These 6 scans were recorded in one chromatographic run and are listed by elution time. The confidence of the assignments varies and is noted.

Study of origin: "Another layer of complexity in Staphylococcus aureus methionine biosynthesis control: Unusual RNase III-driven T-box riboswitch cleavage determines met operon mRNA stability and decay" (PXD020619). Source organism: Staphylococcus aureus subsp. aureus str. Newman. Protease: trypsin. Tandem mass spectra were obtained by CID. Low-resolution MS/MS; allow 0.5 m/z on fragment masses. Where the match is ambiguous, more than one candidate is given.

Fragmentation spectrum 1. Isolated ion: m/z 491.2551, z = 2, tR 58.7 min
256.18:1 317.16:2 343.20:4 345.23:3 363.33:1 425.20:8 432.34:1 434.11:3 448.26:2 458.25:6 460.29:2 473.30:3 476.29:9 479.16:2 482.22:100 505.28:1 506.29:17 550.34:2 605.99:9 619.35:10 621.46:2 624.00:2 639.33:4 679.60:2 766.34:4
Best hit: GGTFLYSAR(+10.01) (prob. 99%)
Elemental formula: C38[13C]6H66N8[15N]4O13; Cleavages seen: 5 of 8; Protein: ATP-dependent 6-phosphofructokinase (pfkA, A6QHN3); Protein's organism: Staphylococcus aureus; Stretches of unproven order: G1-T3, A8-R9
Peaks accounted for: 482.22 [precursor-H2O 2+]; 506.29 [y4]; 619.35 [y5]; 476.29 [b5]; 425.20 [y7-H2O 2+]; 458.25 [b5-H2O]; 343.20 [y3]; 766.34 [y6]; 639.33 [b6]; 345.23 [b4-H2O]; 621.46 [b6-H2O]; 256.18 [y2]

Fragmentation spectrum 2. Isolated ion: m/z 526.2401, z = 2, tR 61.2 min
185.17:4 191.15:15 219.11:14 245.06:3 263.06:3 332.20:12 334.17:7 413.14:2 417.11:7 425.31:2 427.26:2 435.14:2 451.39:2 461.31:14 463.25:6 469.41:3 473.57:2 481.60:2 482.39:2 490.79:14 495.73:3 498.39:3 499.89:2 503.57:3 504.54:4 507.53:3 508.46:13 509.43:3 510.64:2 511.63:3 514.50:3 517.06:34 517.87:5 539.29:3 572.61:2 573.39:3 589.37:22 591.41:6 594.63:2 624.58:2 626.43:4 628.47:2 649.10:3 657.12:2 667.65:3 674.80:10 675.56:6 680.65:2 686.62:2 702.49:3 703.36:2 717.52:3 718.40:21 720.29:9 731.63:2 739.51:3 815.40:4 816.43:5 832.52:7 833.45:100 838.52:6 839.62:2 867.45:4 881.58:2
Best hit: AFDEQEFR(+10.01) (prob. 99%)
Elemental formula: C40[13C]6H64N8[15N]4O16; Cleavages seen: 7 of 7; Protein: Uncharacterized protein SAV1226 (SAV1226, Q99UP2); Protein's organism: Staphylococcus aureus; Stretches of unproven order: none
Peaks accounted for: 833.45 [y6]; 517.06 [precursor-H2O 2+]; 589.37 [y4]; 718.40 [y5]; 191.15 [a2]; 219.11 [b2]; 490.79 [y7 2+]; 461.31 [y3]; 332.20 [y2]; 720.29 [b6]; 334.17 [b3]; 591.41 [b5]; 463.25 [b4]; 816.43 [y6-NH3]; 185.17 [y1]; 815.40 [y6-H2O]; 867.45 [b7]

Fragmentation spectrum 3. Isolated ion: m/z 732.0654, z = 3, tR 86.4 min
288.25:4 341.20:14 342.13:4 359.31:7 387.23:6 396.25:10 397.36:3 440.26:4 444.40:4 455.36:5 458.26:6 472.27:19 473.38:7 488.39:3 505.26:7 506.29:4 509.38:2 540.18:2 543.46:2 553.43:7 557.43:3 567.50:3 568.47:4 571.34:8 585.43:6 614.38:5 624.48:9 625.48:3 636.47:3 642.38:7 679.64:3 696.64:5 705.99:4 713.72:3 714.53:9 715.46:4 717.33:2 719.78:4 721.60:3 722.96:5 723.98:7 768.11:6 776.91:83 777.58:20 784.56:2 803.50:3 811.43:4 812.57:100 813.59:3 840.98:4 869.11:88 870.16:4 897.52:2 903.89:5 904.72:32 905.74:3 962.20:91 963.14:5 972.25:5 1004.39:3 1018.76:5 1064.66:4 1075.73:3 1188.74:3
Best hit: TGIDALAPALGSVHGPYK(+8.01)GEPK(+8.01) (prob. 90%)
Elemental formula: C86[13C]12H156N22[15N]4O30; Cleavages seen: 8 of 21; Protein: Fructose-bisphosphate aldolase (fba, P67477); Protein's organism: Staphylococcus aureus; Stretches of unproven order: T1-G2, P8-L10, G11-E20, P21-K22
Peaks accounted for: 812.57 [y16 2+]; 962.20 [y19 2+]; 869.11 [y17 2+]; 776.91 [y15 2+]; 904.72 [y18 2+]; 624.48 [b7-H2O]; 571.34 [b6]; 642.38 [b7]; 458.26 [b5]; 387.23 [b4]; 972.25 [b20 2+]; 1018.76 [y20 2+]; 440.26 [b5-H2O]; 625.48 [b7-H2O 13C]; 636.47 [y12 2+]

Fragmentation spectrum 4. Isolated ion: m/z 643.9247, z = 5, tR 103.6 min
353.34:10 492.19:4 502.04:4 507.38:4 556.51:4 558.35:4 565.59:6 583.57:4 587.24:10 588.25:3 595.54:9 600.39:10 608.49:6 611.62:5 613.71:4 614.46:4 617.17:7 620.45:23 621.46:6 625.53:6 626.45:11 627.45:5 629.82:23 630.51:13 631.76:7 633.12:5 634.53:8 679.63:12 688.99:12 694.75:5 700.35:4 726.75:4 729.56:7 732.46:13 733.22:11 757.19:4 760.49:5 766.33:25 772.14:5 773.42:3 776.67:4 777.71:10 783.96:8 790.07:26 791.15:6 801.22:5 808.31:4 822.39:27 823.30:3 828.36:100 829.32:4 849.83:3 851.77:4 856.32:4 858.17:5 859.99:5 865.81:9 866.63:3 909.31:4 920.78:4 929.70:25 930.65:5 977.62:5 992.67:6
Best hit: LQHQLIDATLQHTDNEVEEQVYHLNAR as its M+1 isotope (prob. 95%)
Elemental formula: C138H216N42O47; Cleavages seen: 10 of 26; Protein: Dynamin N-terminal domain-containing protein (NWMN_1351, A0A0H3KGG7); Protein's organism: Staphylococcus aureus; Stretches of unproven order: L1-Q4, L10-Q11, H12-E16, E18-V21, Y22-R27
Peaks accounted for: 828.36 [y21 3+]; 790.07 [y20 3+]; 929.70 [b16 2+]; 766.33 [y19 3+]; 629.82 [y10 2+]; 620.45 [b5]; 732.46 [y18 3+]; 679.63 [y11 2+]; 865.81 [y22 3+]; 621.46 [b5 13C]; 977.62 [y16 2+]; 507.38 [b4]; 773.42 [y6]

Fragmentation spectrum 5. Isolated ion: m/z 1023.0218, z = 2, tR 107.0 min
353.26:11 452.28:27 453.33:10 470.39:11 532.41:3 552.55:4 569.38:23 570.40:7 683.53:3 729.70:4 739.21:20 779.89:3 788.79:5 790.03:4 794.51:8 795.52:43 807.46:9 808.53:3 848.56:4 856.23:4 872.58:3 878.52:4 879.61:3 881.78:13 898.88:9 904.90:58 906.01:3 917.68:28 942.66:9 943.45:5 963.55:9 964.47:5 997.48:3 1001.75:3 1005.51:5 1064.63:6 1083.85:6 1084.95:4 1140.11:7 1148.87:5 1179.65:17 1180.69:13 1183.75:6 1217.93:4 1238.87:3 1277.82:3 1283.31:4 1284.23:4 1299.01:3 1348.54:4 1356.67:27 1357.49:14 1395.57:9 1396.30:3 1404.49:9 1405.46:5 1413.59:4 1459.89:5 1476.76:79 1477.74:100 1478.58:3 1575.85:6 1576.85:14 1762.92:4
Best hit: (+57.02)-LISVVPSIDTGVC(+57.02)DQQTR (prob. 65%)
Peaks accounted for: 1476.76 [y13]; 452.28 [b4-H2O]; 569.38 [b5]; 739.21 [y13 2+]; 1179.65 [y10]; 1180.69 [y10 13C]; 881.78 [y16 2+]; 353.26 [b3-H2O]; 470.39 [b4]; 453.33 [b4-H2O 13C]; 807.46 [y6]; 963.55 [y8]; 570.40 [b5 13C]; 1575.85 [y14]; 964.47 [y8 13C]; 848.56 [b8-H2O]; 1238.87 [b12]; 808.53 [y6 13C]; 532.41 [y4]

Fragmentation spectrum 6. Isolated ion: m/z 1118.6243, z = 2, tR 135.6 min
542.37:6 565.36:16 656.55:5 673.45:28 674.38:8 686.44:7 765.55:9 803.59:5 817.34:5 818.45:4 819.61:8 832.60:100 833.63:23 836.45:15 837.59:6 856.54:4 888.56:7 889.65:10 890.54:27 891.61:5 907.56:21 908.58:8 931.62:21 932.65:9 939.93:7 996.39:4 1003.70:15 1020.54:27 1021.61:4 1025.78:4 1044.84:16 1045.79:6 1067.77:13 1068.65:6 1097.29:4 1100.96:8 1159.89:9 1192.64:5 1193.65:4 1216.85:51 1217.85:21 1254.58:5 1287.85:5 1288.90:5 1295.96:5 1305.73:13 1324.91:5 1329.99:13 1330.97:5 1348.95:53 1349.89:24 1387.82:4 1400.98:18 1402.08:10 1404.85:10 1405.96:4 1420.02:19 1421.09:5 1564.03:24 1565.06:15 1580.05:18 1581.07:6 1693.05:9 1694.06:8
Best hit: (+57.02)-TSISNIYAIGDIVPGLPLAHK (prob. 40%)
Peaks accounted for: 832.60 [y8]; 1216.85 [y12]; 673.45 [b6]; 890.54 [b8-NH3]; 1020.54 [b9]; 1564.03 [y15]; 833.63 [y8 13C]; 1217.85 [y12 13C]; 931.62 [y9]; 907.56 [b8]; 1400.98 [y14]; 565.36 [y5]; 1044.84 [y10]; 1003.70 [b9-NH3]; 836.45 [b7]; 1565.06 [y15 13C]; 1329.99 [y13]; 1305.73 [b12]; 1404.85 [b13]; 1402.08 [y14 13C]; 889.65 [b8-H2O]; 1159.89 [y11]; 932.65 [y9 13C]; 819.61 [b7-NH3]; 674.38 [b6 13C]; 908.58 [b8 13C]; 1045.79 [y10 13C]; 542.37 [b5-H2O]; 837.59 [b7 13C]; 1192.64 [b11]; 1330.97 [y13 13C]; 891.61 [b8-NH3 13C]; 1288.90 [b12-NH3]; 1287.85 [b12-H2O]; 1387.82 [b13-NH3]; 1021.61 [b9 13C]; 1405.96 [b13 13C]; 996.39 [y19 2+]; 1193.65 [b11 13C]